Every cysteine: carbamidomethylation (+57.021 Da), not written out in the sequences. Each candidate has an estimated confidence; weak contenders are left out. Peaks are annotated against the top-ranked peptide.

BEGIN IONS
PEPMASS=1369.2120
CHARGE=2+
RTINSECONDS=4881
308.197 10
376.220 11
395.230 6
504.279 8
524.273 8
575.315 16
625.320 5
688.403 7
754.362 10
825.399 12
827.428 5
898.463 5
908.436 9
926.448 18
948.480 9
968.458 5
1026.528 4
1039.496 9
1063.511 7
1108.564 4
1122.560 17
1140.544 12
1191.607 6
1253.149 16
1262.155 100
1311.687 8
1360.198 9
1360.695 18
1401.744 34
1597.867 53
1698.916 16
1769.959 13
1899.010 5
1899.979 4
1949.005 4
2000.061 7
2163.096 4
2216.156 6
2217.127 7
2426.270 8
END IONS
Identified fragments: 308.197 (int. PPL), 376.220 (y_3), 395.230 (int. PPLS), 504.279 (y_4), 524.273 (int. PPLSE), 575.315 (y_5), 625.320 (int. PPLSET), 688.403 (y_6), 948.480 (y_8), 968.458 (b_9), 1039.496 (b_10), 1063.511 (y_9), 1108.564 (y_20(2+)), 1140.544 (b_11), 1191.607 (y_10), 1253.149 (y_23-H2O(2+)), 1262.155 (y_23(2+)), 1311.687 (y_24(2+)), 1360.198 (precursor-H2O(2+)), 1360.695 (precursor-NH3(2+)), 1401.744 (y_12), 1597.867 (y_14), 1698.916 (y_15), 1769.959 (y_16), 1899.010 (y_17), 2000.061 (y_18), 2163.096 (b_20), 2217.127 (b_21-NH3), 2426.270 (y_22)
Hits:
* DVPPLSETEATPVPIKDMEIAQTQK - high, 99%
Matched intensity: 82% | Bonds covered: 17 of 24 | Protein's organism: Homo sapiens | Measured neutral mass: 2736.409 Da

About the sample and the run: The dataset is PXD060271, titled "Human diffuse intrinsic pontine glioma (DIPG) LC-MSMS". Taxon: Homo sapiens. Sample details: material: cells; extract: anti-Flag immunoprecipitation. Proteolysis: trypsin. The fragmentation method was HCD, and the measurements were made on Q Exactive HF.